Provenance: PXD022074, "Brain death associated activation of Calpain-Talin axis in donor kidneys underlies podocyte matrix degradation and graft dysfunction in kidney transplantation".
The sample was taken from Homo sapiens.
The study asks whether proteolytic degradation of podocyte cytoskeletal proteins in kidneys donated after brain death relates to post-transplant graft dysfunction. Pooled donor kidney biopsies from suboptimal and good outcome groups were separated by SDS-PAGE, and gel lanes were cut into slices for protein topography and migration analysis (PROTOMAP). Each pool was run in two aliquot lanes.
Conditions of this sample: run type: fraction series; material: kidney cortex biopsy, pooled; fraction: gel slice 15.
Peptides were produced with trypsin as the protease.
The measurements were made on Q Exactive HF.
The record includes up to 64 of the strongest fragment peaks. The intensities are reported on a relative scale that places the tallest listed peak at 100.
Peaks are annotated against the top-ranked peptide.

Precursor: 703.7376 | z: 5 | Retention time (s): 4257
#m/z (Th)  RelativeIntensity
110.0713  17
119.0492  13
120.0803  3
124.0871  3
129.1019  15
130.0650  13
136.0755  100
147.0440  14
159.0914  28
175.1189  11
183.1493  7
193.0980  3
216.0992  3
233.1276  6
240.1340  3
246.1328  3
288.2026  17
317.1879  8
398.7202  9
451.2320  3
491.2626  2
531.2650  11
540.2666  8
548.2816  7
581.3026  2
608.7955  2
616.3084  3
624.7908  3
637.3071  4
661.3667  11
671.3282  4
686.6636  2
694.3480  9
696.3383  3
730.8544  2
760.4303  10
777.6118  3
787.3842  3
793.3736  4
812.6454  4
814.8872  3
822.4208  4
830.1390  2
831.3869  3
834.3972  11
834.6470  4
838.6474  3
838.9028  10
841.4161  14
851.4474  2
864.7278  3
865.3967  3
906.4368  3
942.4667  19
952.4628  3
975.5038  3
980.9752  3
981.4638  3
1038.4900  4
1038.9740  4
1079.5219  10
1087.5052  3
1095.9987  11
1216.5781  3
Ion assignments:
m/z 110.0713: immonium H
m/z 120.0803: immonium F
m/z 136.0755: immonium Y
m/z 159.0914: immonium W
m/z 175.1189: y1
m/z 216.0992: TN internal
m/z 233.1276: a2
m/z 288.2026: y2
m/z 531.2650: y8-H2O 2+
m/z 540.2666: y8 2+
m/z 608.7955: y9 2+
m/z 694.3480: y5
m/z 822.4208: y12 2+
m/z 841.4161: y6
m/z 864.7278: y19 3+
m/z 942.4667: y7
m/z 952.4628: y14 2+
m/z 1038.4900: y15 2+
m/z 1079.5219: y8
m/z 1095.9987: y16 2+
m/z 1216.5781: y9
ID: YPIEHGIITNWDD[Carbamidomethyl]MEKIWHHTFYNELR
Confidence: 15%
Other contenders: YPIEHGIITNWDDM[Carbamidomethyl]EKIWHHTFYNELR (prob. 10%); YPIEHGIITNWDDME[Carbamidomethyl]KIWHHTFYNELR (prob. 10%)
Positional isomers that this scan does not fully resolve.
Observed mass: 3513.652 Da